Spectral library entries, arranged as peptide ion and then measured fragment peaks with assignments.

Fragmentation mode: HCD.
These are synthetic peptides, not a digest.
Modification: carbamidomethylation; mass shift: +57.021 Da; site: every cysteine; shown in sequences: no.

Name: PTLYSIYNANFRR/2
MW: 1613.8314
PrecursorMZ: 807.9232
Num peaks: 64
112.086 80 imm(R-NH3)
136.075 83 imm(Y)
171.113 231 a2
175.119 561 y1
181.097 379 b2-H2O
199.108 411 b2
286.175 80
294.181 488 b3-H2O
312.191 278 b3
364.188 68 int LYS
447.263 151 a4
475.255 150 b4
476.272 52
544.276 111 b5-H2O
562.290 138 b5
570.800 83 y9^2
575.303 80 y4-NH3
646.344 79 y5-NH3
652.335 139 y10^2
657.359 124 b6-H2O
663.364 48 y5
708.868 220 y11^2
742.379 51
750.395 59 y12-H2O^2
750.894 64 y12-NH3^2
759.400 282 y12^2
760.391 229 y6-NH3
761.381 78
764.386 101
766.366 48
777.411 147 y6
777.901 56
784.376 52
785.911 233
790.405 139
791.398 65
792.906 50
793.423 49
798.919 568 prec-H2O^2
799.416 999 prec-NH3^2
880.440 67
898.455 60
923.445 385 y7-NH3
940.477 223 y7
955.519 49
966.483 67
984.490 58
1036.531 164 y8-NH3
1053.550 73 y8
1080.567 60
1098.579 60
1123.564 410 y9-NH3
1129.547 62
1140.585 234 y9
1147.560 53
1243.628 64
1261.631 53
1286.633 340 y10-NH3
1303.663 115 y10
1399.710 172 y11-NH3
1440.718 154 b12
1441.745 134
1458.740 173
1500.754 100 y12-NH3
Match confidence: 99%

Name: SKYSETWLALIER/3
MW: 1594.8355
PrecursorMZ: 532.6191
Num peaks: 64
120.081 26
129.102 108
130.065 103
132.081 14
136.076 35 imm(Y)
157.134 67 int LA-CO
159.092 242 imm(W)
175.119 129 y1
185.128 67 int LA
187.087 50
198.124 14 b2-H2O
199.181 47 int LI-CO
216.135 68 b2
227.175 30 int LI
251.103 12 int YS
260.139 24 int TW-CO
265.668 26 y4^2
269.125 23
272.176 24 int WL-CO
287.135 46 y2-NH3
288.134 37 int TW
298.213 22 int LAL
300.170 12 int WL
304.161 99 y2
379.199 21 b3
400.219 25 y3-NH3
417.246 349 y3
418.697 17
426.698 15
427.706 47
432.697 18 b7-H2O^2
441.705 16 b7^2
463.176 15
466.229 16 b4
481.193 22 int YSET
484.249 17
513.306 12 y4-NH3
530.330 458 y4
577.262 15 b5-H2O
584.338 13 y5-NH3
595.272 40 b5
601.367 999 y5
637.285 13
649.261 19
660.297 16
667.265 15
668.300 13
678.309 69 b6-H2O
696.320 99 b6
714.451 277 y6
725.360 16
838.451 25
846.375 13
848.409 12
854.407 25 a7
864.390 77 b7-H2O
866.425 30
880.401 12
882.399 165 b7
900.529 33 y7
901.548 14
977.469 17 b8-H2O
995.482 37 b8
1066.516 32 b9
Match confidence: 98%

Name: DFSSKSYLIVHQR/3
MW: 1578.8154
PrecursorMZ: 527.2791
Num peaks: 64
110.072 57 imm(H)
120.081 89 imm(F)
129.102 148
136.076 65 imm(Y)
147.112 33
155.081 30
157.133 34
175.119 86 y1
185.129 42
216.134 37 int SK
220.622 177 y3^2
235.108 713 a2
263.103 204 b2
270.156 238 y4^2
303.177 171 y2
326.698 132 y5^2
350.134 35 b3
383.240 62 y6^2
394.184 33
439.914 271 y11^3
440.238 858 y3
450.728 37
464.712 42
470.267 32
482.933 43
488.937 418 y12^3
492.276 48
494.813 47
498.768 36
499.289 39 y8-H2O^2
508.292 129 y8^2
512.276 42
515.272 33
517.771 79
518.793 59
520.928 33
521.276 263 b9^2
521.607 377 prec-NH3^3
539.305 826 y4
572.337 124 y9^2
615.851 198 y10^2
625.330 37
639.333 44 b11^2
639.826 46
650.366 53 y11-H2O^2
652.292 33 b6
652.391 360 y5
658.387 62
659.368 999 y11^2
666.346 75
732.900 32 y12^2
765.475 75 y6
779.431 35
787.446 45
797.345 74 b7-H2O
815.358 192 b7
868.446 60
900.500 41
910.431 48 b8-H2O
928.436 319 b8
939.486 31
1015.573 79 y8
1041.524 139 b9
1140.590 33 b10
Match confidence: 99%

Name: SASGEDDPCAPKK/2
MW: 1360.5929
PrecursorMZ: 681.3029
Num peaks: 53
109.872 42
112.838 43
129.103 116 y1-H2O
131.081 189 a2
159.076 201 b2
226.154 153
274.103 109 int SGE
297.618 99
372.260 409 y3
389.129 116 int SGED
408.181 89
428.465 109
455.727 138
499.240 410
504.156 170
540.253 101
547.208 104 b6
549.765 592
558.752 173 y10^2
593.264 123 y11-H2O^2
602.271 868 y11^2
618.818 97
622.809 97
625.261 369
631.814 278
637.792 225 y12^2
638.276 101
639.828 115
640.818 174
648.836 999
658.786 147
662.227 237 b7
662.772 103
663.800 136
664.289 126
670.013 96
671.822 339
672.313 458
672.810 713
700.380 955 y6
725.364 224
815.404 285 y7
877.340 115
920.741 97
930.436 337 y8
990.372 104
1060.493 124
1116.490 198 y10
1117.489 217 y10+i
1203.536 212 y11
1204.553 239
1216.639 107
1290.848 111
Match confidence: 99%

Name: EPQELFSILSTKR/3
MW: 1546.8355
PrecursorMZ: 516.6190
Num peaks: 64
120.081 67 imm(F)
173.129 26 int SI-CO
175.119 39 y1
181.097 264
191.082 48
201.124 27 int SI
209.092 443 b2-H2O
215.139 29 int EL-CO
226.118 25 int PQ
233.165 46 int LF-CO
235.107 23 int FS
240.098 25 int QE-H2O
241.082 79
243.134 28 int EL
246.150 44 y4^2
258.108 226 int QE
261.160 24 int LF
302.692 110 y5^2
303.187 20
319.139 26
320.123 26
330.181 36 int LFS-H2O
337.151 492 b3-H2O
348.191 26 int LFS
354.165 49
355.553 24
359.234 87 y6^2
371.193 52 int QEL
402.750 378 y7^2
404.262 53 y3
429.247 102
435.250 435
438.197 48
441.256 111 y11^3
448.183 19
449.165 25
466.193 241 b4-H2O
467.280 38 y8-H2O^2
467.604 29
467.932 33
473.605 167 y12^3
476.285 999 y8^2
491.294 332 y4
498.605 20
498.940 22
504.611 48
510.948 20 prec-NH3^3
523.822 35 y9-H2O^2
532.827 655 y9^2
570.255 21
579.273 71 b5-H2O
588.345 250 y10-H2O^2
597.349 666 y10^2
604.377 358 y5
643.367 150
643.861 402
652.372 191 y11-H2O^2
652.865 645 y11-NH3^2
661.378 312 y11^2
717.460 93 y6
804.493 183 y7
813.377 21 b7-H2O
951.566 69 y8
1064.651 20 y9
Match confidence: 99%